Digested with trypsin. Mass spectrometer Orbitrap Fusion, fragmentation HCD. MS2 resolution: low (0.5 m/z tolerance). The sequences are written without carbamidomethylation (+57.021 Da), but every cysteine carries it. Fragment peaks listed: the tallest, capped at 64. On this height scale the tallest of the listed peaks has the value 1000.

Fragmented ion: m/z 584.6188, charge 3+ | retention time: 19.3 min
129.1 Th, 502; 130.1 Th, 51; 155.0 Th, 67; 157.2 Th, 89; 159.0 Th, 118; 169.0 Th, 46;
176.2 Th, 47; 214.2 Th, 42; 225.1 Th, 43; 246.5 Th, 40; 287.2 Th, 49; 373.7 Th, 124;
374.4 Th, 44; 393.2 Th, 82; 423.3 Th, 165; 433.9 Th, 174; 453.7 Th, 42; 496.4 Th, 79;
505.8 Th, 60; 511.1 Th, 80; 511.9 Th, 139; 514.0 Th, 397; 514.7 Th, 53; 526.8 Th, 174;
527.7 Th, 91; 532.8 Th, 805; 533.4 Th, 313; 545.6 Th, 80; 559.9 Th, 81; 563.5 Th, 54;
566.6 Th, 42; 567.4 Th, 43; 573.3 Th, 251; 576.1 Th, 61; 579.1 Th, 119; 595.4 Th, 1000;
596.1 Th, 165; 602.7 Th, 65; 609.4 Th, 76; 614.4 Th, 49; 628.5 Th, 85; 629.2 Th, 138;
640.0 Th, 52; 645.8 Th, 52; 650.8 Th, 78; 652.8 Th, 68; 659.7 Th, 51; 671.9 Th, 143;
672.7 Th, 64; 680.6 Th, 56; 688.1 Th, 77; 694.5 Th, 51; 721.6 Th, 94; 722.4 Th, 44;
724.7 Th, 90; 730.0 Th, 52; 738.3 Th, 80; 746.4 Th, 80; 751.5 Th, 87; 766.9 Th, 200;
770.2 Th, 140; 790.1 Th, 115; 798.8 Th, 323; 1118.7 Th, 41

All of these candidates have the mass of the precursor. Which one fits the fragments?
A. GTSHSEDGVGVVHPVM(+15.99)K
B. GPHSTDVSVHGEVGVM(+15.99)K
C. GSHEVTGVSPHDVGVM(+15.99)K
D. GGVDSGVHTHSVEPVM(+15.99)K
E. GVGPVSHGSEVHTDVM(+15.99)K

Candidate E. Matched b and y ions: 7 for A, 8 for B, 5 for C, 7 for D and 16 for E.

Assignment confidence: high
Identified fragments: [(129.1, "a2 or y1-H2O"), (157.2, "b2"), (214.2, "b3"), (373.7, "y6++ or y10+++"), (393.2, "y3"), (423.3, "y7++"), (514.0, "y14+++"), (532.8, "y15+++"), (559.9, "y10++"), (609.4, "y5"), (628.5, "y11++"), (671.9, "y12++"), (680.6, "b14++"), (721.6, "y13++"), (730.0, "b15++"), (746.4, "y6"), (770.2, "y14++"), (798.8, "y15++")]